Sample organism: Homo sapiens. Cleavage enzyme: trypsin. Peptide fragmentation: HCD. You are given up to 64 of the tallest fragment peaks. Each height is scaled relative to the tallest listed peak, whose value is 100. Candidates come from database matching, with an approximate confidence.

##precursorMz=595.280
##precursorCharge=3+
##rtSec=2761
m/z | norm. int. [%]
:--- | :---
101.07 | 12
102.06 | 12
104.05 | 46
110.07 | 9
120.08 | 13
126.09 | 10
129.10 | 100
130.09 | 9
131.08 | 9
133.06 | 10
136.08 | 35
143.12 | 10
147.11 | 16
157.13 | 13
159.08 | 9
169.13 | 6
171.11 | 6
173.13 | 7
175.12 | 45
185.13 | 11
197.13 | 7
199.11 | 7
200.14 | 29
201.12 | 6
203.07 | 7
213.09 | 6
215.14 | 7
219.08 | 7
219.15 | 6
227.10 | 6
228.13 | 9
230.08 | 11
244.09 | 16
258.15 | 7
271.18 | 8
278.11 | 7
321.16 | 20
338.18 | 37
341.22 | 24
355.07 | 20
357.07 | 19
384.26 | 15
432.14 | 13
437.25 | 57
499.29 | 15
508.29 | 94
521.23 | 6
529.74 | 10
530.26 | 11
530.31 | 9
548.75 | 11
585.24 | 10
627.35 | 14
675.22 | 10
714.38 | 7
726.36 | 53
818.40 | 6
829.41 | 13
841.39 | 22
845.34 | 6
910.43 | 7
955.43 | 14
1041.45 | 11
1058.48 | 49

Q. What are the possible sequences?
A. AKALDQSDNDMSAVYR, firm, 99%

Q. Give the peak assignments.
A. 508.29 -> y4, 437.25 -> y3, 726.36 -> y6, 1058.48 -> b10, 104.05 -> imm(M), 175.12 -> y1, 338.18 -> y2, 136.08 -> imm(Y), 200.14 -> b2, 841.39 -> y7, 321.16 -> y2-NH3, 244.09 -> internal DQ, 384.26 -> b4, 499.29 -> b5, 955.43 -> y8, 627.35 -> b6, 829.41 -> b8, 157.13 -> internal AL-CO, 432.14 -> internal SDND, 101.07 -> imm(Q), 230.08 -> internal DN, 185.13 -> internal AL, 1041.45 -> b10-NH3, 529.74 -> b10(2+), 143.12 -> internal AV-CO, 131.08 -> internal SA-CO, 159.08 -> internal SA, 271.18 -> b3, 714.38 -> b7, 219.08 -> internal MS, 258.15 -> internal SAV, 203.07 -> internal SD, 171.11 -> internal AV, 521.23 -> b10-NH3(2+)

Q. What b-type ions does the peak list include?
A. b2, b3, b4, b5, b6, b7, b8 and b10.

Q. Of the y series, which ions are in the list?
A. y1, y2, y3, y4, y6, y7 and y8.